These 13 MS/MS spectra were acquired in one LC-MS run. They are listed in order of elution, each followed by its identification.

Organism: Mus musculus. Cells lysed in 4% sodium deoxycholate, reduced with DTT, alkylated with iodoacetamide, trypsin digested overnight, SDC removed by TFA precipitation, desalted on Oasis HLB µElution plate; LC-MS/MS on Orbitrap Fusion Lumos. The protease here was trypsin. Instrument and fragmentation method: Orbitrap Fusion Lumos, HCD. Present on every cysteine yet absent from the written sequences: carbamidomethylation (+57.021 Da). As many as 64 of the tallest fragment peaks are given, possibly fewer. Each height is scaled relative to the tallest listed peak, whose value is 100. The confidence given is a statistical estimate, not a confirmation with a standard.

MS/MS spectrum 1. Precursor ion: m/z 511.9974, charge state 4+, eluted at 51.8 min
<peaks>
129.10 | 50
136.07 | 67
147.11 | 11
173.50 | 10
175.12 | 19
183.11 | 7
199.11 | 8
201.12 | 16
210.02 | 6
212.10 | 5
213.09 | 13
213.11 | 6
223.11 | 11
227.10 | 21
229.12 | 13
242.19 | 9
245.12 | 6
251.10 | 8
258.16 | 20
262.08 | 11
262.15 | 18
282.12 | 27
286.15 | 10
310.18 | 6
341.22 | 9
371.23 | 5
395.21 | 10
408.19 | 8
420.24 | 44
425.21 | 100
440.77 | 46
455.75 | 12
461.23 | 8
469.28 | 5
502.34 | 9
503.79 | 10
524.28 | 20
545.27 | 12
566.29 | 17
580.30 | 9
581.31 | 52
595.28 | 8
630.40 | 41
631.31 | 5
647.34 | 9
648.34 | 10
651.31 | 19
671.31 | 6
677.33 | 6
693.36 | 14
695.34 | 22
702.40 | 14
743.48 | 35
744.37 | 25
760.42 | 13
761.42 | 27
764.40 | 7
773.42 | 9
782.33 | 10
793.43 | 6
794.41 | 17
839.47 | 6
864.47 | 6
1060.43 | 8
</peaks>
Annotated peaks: y_1 175.12 | y_2 262.15 | y_3 425.21 | y_3^2 213.11 | y_4 524.28 | y_5 581.31 | y_6 744.37 | b_2 242.19 | b_3 371.23 | b_5 631.31 | b_9^2 545.27 | b_11^2 651.31 | b_15^3 595.28 | y_2-NH3 245.12 | y_3-NH3 408.19 | immonium Y 136.07
Suggested sequence: IKEEMSKDQPDYGVYSR [0.98]
Modified residues: none | Calculated monoisotopic mass: 2043.9572 Da | Explained intensity: 35% | Neutral mass: 2043.960 Da

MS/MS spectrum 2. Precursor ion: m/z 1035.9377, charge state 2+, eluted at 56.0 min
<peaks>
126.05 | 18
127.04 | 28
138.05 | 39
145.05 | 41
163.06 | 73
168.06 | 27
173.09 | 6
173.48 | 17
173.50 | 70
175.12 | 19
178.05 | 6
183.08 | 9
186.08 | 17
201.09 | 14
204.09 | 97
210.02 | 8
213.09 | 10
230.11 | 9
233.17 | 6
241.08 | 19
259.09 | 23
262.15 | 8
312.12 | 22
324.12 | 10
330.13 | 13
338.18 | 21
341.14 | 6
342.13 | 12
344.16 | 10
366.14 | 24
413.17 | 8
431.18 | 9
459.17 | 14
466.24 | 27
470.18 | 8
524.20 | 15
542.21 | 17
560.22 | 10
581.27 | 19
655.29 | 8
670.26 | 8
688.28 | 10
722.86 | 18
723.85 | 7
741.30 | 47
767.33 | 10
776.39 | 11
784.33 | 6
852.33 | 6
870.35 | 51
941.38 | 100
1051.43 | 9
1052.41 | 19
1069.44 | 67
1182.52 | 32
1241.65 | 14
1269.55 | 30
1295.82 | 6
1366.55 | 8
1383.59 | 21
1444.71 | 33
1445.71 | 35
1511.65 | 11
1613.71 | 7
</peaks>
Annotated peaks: y_1 175.12 | y_2 338.18 | y_3 466.24 | y_4 581.27 | y_5 741.30 | y_6 870.35 | y_7 941.38 | y_8 1069.44 | y_9 1182.52 | y_10 1269.55 | y_11 1383.59 | y_12 1511.65 | b_2 201.09 | b_3 330.13 | b_4 459.17 | b_5 560.22 | b_6 688.28 | y_6-H2O 852.33 | y_8-H2O 1051.43 | y_8-NH3 1052.41 | y_11-NH3 1366.55 | b_2-H2O 183.08 | b_3-H2O 312.12 | b_5-H2O 542.21 | b_6-H2O 670.26 | a_2 173.09 | internal TQ 230.11 | internal EE-H2O 241.08 | internal EE 259.09 | internal TQN 344.16
Suggested sequence: EAEETQNSLQAECDQYR [0.99]
Modified residues: only the fixed ones | Calculated monoisotopic mass: 2069.8596 Da | Explained intensity: 49% | Neutral mass: 2069.861 Da

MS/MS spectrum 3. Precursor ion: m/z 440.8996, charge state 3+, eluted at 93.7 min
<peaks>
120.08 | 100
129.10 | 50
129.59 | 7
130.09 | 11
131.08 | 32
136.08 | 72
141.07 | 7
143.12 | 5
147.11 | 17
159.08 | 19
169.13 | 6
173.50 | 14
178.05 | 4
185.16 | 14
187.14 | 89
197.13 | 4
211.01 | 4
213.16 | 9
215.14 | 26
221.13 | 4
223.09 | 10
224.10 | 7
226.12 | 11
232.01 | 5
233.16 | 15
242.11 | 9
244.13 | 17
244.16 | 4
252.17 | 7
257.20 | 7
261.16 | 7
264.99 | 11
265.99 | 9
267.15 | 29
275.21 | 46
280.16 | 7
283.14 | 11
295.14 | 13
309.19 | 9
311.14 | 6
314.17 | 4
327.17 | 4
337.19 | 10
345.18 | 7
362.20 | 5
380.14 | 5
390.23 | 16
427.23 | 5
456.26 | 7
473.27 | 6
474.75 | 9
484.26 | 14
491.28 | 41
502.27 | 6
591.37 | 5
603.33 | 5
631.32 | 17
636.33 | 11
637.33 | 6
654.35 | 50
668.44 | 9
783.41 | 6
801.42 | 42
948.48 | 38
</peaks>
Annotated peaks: y_1 147.11 | y_2 275.21 | y_3 390.23 | y_4 491.28 | y_5 654.35 | y_6 801.42 | y_7 948.48 | y_7^2 474.75 | b_2 159.08 | y_1-H2O 129.10 | y_1-NH3 130.09 | y_2-H2O 257.20 | y_2-NH3^2 129.59 | y_4-H2O 473.27 | y_5-H2O 636.33 | y_5-NH3 637.33 | y_6-H2O 783.41 | b_2-H2O 141.07 | b_3-H2O 242.11 | b_5-H2O 502.27 | a_2 131.08 | internal TL-CO 187.14 | internal TL-H2O 197.13 | internal TL 215.14 | internal LF-CO 233.16 | internal DK 244.13 | internal LF 261.16 | internal FF-CO 267.15 | internal FY-CO 283.14 | internal FF 295.14 | internal FY 311.14 | internal TDK-H2O 327.17 | internal TDK 345.18 | internal TLF 362.20 | internal YTD 380.14 | immonium F 120.08 | immonium Y 136.08
Suggested sequence: GTTLFFYTDKK [0.99]
Modified residues: none | Calculated monoisotopic mass: 1319.6762 Da | Explained intensity: 80% | Neutral mass: 1319.677 Da

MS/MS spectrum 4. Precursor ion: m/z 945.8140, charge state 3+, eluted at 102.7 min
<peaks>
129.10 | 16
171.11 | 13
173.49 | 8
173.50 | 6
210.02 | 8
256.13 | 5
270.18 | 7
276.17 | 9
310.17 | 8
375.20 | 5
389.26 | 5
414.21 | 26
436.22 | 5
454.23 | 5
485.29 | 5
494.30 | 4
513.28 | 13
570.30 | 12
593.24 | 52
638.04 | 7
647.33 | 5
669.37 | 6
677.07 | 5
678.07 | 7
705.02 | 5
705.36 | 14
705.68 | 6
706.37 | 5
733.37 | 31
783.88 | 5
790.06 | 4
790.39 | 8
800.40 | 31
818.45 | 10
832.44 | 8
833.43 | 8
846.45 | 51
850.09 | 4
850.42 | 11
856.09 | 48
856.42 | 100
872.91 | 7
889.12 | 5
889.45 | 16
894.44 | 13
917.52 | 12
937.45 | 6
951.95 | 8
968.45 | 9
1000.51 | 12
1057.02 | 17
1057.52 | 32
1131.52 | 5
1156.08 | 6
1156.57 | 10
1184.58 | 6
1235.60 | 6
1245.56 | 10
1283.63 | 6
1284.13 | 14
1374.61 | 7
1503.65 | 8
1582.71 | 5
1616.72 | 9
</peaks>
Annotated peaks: y_3 375.20 | y_9 1000.51 | y_16^2 800.40 | y_18^2 894.44 | y_19^2 951.95 | y_21^2 1057.02 | y_23^2 1156.08 | y_24^2 1184.58 | y_26^2 1283.63 | y_26^3 856.09 | y_27^3 889.12 | b_2 171.11 | b_3 270.18 | y_26^3 isotope 856.42 | y_21^2 isotope 1057.52 | y_23^2 isotope 1156.57 | y_26^2 isotope 1284.13
Suggested sequence: VAVPTGPTPLDSTPPGGGPHPLTGQEEAR [0.90]
Modified residues: none | Calculated monoisotopic mass: 2834.4199 Da | Explained intensity: 41% | Neutral mass: 2834.420 Da
Further peaks fit a co-eluting peptide: FKLEENYNMNDALYK (2+, m/z 946.45): b_2 276.17 | y_2 310.17 | b_3 389.26 | y_4 494.30 | y_8 968.45 | y_9 1131.52 | y_10 1245.56 | y_11 1374.61 | y_12 1503.65 | y_13 1616.72

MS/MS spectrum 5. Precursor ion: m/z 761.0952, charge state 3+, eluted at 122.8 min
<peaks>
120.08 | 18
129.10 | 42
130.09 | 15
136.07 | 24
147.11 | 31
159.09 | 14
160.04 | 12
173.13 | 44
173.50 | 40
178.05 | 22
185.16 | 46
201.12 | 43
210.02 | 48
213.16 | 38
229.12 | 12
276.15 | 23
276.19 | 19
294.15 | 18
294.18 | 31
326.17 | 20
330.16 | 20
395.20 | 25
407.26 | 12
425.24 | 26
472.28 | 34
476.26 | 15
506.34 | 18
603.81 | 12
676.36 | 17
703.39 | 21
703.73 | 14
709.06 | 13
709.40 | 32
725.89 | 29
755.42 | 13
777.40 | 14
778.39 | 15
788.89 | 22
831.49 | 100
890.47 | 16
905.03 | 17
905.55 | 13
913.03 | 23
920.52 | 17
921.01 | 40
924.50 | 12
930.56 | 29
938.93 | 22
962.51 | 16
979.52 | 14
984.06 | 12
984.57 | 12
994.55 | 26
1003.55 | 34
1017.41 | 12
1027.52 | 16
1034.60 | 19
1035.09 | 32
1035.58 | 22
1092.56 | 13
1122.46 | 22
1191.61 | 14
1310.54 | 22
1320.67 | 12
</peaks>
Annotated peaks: y_1 147.11 | y_2 294.18 | y_3 407.26 | y_4 506.34 | y_7 831.49 | y_8 930.56 | y_18^3 709.06 | b_3 294.15 | b_4 395.20 | b_9 962.51 | b_12^2 676.36 | b_13^2 725.89 | b_18^2 994.55 | y_1-NH3 130.09 | b_3-H2O 276.15 | b_5-H2O 476.26 | b_11-NH3^2 603.81 | a_2 129.10 | parent-NH3^3 755.42 | internal PLD 326.17 | internal VPLD 425.24 | immonium F 120.08 | y_18^3 isotope 709.40
Suggested sequence: GVHTVKNPENFKVPLDVIFK [0.90]
Modified residues: none | Calculated monoisotopic mass: 2280.2630 Da | Explained intensity: 39% | Neutral mass: 2280.264 Da

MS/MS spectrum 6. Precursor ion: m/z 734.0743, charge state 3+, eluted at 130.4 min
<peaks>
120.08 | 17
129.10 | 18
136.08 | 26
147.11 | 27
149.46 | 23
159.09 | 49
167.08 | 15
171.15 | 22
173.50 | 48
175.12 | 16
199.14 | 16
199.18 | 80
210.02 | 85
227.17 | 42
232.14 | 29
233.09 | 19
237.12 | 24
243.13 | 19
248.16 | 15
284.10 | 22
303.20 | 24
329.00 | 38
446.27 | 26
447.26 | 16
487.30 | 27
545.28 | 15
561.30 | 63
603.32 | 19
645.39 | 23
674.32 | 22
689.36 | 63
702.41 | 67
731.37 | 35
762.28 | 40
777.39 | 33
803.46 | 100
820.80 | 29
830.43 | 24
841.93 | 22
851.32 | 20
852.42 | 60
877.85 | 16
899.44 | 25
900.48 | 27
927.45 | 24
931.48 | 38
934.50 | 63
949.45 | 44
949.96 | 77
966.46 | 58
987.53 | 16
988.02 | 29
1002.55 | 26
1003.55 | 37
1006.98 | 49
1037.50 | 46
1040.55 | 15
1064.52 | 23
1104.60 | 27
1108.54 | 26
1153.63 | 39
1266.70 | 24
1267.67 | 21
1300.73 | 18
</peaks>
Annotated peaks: y_1 147.11 | y_3 303.20 | y_7 645.39 | y_8 702.41 | y_9 803.46 | y_10 934.50 | y_12 1104.60 | y_14 1300.73 | y_20^2 987.53 | b_2 227.17 | b_8 900.48 | b_11 1153.63 | b_12 1266.70 | y_1-H2O 129.10 | b_17-NH3^2 841.93 | a_2 199.18 | y_20^2 isotope 988.02
Suggested sequence: IIMGEKVEPVGLMTGSGVVGVK [0.90]
Modified residues: none | Calculated monoisotopic mass: 2199.2007 Da | Explained intensity: 30% | Neutral mass: 2199.201 Da
Further peaks fit a co-eluting peptide: EMEENFALEAANYQDTIGR (3+, m/z 734.33): y_1 175.12 | y_2 232.14 | y_4 446.27 | y_5 561.30 | y_6 689.36 | b_7 851.32 | y_7 852.42 | y_8 966.46 | y_9 1037.50 | y_10 1108.54

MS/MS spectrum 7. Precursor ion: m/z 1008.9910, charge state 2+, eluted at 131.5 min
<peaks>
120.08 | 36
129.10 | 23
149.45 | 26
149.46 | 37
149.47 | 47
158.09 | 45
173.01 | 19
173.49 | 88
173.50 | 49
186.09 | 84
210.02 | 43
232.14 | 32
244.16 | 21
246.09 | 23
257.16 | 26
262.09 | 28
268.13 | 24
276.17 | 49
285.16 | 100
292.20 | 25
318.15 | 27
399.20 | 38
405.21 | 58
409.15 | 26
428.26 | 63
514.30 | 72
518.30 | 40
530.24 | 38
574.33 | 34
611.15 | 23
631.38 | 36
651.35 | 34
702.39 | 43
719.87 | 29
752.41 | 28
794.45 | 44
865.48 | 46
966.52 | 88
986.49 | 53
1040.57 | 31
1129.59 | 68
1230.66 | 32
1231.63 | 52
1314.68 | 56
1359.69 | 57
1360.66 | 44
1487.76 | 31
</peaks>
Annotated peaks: y_2 276.17 | y_3 405.21 | y_4 518.30 | y_5 631.38 | y_6 794.45 | y_7 865.48 | y_8 966.52 | y_9 1129.59 | y_11 1359.69 | y_12 1487.76 | b_2 186.09 | b_3 285.16 | b_4 399.20 | b_5 530.24 | b_3-NH3 268.13 | a_2 158.09 | a_3 257.16 | internal NM 246.09
Suggested sequence: NAVNMQETYTAYLIETR [0.99]
Modified residues: none | Calculated monoisotopic mass: 2015.9622 Da | Explained intensity: 44% | Neutral mass: 2015.967 Da

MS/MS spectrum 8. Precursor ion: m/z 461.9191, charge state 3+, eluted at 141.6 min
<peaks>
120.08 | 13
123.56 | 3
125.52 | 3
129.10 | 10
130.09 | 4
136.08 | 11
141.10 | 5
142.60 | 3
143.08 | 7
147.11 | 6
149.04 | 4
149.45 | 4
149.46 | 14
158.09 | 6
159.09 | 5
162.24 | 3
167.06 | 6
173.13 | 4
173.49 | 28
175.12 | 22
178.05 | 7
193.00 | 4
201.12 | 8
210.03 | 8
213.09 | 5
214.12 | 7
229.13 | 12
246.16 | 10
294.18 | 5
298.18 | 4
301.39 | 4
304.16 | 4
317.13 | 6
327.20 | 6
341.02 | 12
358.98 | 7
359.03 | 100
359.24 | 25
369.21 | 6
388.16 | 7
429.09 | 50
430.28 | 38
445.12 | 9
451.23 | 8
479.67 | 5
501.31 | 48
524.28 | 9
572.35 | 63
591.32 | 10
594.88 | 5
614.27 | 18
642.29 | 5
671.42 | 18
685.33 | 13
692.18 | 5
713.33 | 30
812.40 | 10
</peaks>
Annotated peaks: y_1 175.12 | y_2 246.16 | y_3 359.24 | y_4 430.28 | y_5 501.31 | y_6 572.35 | y_7 671.42 | b_7 713.33 | b_8 812.40 | y_1-NH3 158.09 | y_2-NH3 229.13 | a_2 141.10 | a_7 685.33 | internal AAA 214.12 | internal CGV 317.13 | internal GVVA 327.20 | internal PDICGV 642.29
Suggested sequence: APDICGVVAAAIAR [0.99]
Modified residues: only the fixed ones | Calculated monoisotopic mass: 1382.7340 Da | Explained intensity: 43% | Neutral mass: 1382.735 Da

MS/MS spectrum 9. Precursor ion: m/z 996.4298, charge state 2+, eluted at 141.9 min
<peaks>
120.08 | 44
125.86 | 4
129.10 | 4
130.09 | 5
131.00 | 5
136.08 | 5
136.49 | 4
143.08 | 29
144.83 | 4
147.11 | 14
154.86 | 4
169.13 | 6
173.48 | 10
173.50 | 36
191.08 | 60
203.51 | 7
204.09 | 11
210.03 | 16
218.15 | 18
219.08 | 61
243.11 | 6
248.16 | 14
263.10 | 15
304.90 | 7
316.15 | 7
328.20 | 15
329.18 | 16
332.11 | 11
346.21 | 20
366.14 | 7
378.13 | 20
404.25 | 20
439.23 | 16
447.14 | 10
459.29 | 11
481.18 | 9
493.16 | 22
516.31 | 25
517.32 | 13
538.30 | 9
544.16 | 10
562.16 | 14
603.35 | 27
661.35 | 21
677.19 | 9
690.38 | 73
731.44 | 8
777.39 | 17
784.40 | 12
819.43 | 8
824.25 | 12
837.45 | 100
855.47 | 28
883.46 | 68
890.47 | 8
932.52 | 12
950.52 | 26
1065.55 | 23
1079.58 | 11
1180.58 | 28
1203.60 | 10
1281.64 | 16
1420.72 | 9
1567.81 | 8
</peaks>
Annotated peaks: y_1 147.11 | y_2 218.15 | y_3 346.21 | y_4 459.29 | y_5 516.31 | y_6 603.35 | y_7 690.38 | y_8 837.45 | y_9 950.52 | y_10 1065.55 | y_11 1180.58 | y_12 1281.64 | b_2 219.08 | b_3 366.14 | b_4 481.18 | y_1-H2O 129.10 | y_1-NH3 130.09 | y_3-H2O 328.20 | y_3-NH3 329.18 | y_8-H2O 819.43 | y_9-H2O 932.52 | a_2 191.08 | internal FD 263.10 | internal DDT 332.11 | internal FDD 378.13 | internal DDDT 447.14 | internal FDDD 493.16 | immonium F 120.08
Suggested sequence: SMFDDDTDDIFSSGLQAK [0.99]
Modified residues: none | Calculated monoisotopic mass: 1990.8466 Da | Explained intensity: 59% | Neutral mass: 1990.845 Da

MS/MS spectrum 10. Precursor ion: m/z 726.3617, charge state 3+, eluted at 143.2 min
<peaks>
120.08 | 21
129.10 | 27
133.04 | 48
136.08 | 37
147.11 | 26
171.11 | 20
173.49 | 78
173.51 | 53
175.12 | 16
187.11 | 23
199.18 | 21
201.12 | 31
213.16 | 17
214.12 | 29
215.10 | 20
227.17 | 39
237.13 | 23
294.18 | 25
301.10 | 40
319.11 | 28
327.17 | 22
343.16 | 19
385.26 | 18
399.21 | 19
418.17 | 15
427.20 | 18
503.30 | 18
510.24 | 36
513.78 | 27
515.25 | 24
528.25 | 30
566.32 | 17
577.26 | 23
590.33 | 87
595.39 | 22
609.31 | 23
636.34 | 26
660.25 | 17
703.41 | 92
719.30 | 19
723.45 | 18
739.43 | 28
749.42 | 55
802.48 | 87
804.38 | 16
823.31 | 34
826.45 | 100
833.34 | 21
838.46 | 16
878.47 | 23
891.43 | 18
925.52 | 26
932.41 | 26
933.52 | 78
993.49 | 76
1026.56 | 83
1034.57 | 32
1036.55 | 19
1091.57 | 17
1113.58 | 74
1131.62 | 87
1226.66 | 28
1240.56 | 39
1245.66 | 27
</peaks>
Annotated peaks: y_1 175.12 | y_4 503.30 | y_5 590.33 | y_6 703.41 | y_7 802.48 | y_8 933.52 | y_9 1034.57 | y_10 1131.62 | y_10^2 566.32 | y_11 1245.66 | b_3 319.11 | b_4 418.17 | b_7 719.30 | b_8 833.34 | b_9 932.41 | b_3-H2O 301.10 | immonium C(cam) 133.04
Suggested sequence: ASCVSDVNVNPTMVISNTLR [0.99]
Modified residues: only the fixed ones | Calculated monoisotopic mass: 2176.0616 Da | Explained intensity: 33% | Neutral mass: 2176.063 Da

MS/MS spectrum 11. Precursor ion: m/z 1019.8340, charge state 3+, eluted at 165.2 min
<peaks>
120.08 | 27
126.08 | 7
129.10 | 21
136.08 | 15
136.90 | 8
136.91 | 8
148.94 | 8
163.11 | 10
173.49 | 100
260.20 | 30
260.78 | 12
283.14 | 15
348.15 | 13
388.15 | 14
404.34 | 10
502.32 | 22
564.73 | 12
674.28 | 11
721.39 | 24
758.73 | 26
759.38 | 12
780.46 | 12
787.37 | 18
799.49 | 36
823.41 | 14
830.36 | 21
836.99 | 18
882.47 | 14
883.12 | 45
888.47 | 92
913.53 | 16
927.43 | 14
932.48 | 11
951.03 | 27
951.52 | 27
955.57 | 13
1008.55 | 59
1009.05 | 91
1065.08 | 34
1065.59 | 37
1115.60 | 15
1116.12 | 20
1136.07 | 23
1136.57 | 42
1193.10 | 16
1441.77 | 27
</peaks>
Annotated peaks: y_2 260.20 | y_4 502.32 | y_7 799.49 | y_8 913.53 | y_13 1441.77 | y_13^2 721.39 | y_22^2 1136.07 | b_5 674.28 | b_6 787.37 | a_2 283.14 | internal FEA 348.15 | immonium F 120.08 | immonium Y 136.08 | y_22^2 isotope 1136.57
Suggested sequence: YFEAYLPQGTASSSNPSACLNPTVLEKI [0.90]
Modified residues: only the fixed ones | Calculated monoisotopic mass: 3056.4801 Da | Explained intensity: 28% | Neutral mass: 3056.480 Da

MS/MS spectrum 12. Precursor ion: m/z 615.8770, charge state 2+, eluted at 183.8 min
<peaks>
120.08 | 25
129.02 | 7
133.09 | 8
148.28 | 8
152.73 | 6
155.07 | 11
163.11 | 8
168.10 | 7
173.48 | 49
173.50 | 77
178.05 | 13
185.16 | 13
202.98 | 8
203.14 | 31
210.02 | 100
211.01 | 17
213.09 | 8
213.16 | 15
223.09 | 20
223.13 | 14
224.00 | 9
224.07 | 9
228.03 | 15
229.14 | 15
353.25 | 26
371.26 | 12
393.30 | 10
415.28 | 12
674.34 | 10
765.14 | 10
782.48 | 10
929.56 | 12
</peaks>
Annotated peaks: y_2 203.14 | b_2 213.16 | b_7 782.48 | b_8 929.56 | a_2 185.16 | immonium F 120.08
Suggested sequence: VLLTNLQFVLA [0.90]
Modified residues: none | Calculated monoisotopic mass: 1229.7384 Da | Explained intensity: 18% | Neutral mass: 1229.739 Da

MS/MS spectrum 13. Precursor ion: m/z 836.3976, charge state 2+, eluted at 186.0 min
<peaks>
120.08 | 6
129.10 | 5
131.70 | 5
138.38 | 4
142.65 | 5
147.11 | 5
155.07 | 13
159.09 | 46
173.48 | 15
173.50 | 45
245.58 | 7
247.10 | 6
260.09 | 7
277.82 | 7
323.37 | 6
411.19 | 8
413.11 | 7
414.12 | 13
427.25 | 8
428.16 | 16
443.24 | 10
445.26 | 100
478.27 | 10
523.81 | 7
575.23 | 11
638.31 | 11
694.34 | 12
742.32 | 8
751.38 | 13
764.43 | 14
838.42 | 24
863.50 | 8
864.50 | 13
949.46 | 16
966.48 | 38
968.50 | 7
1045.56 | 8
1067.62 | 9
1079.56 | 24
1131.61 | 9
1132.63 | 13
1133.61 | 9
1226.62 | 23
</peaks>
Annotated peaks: y_1 147.11 | y_4 478.27 | y_5 638.31 | y_6 751.38 | y_7 838.42 | y_8 966.48 | y_9 1079.56 | y_10 1226.62 | b_3 260.09 | y_1-H2O 129.10 | y_8-NH3 949.46 | b_4-H2O 428.16 | b_5-H2O 575.23 | immonium F 120.08 | immonium W 159.09
Suggested sequence: DGSWFIQSLCSMLK [0.99]
Modified residues: only the fixed ones | Calculated monoisotopic mass: 1670.7796 Da | Explained intensity: 40% | Neutral mass: 1670.781 Da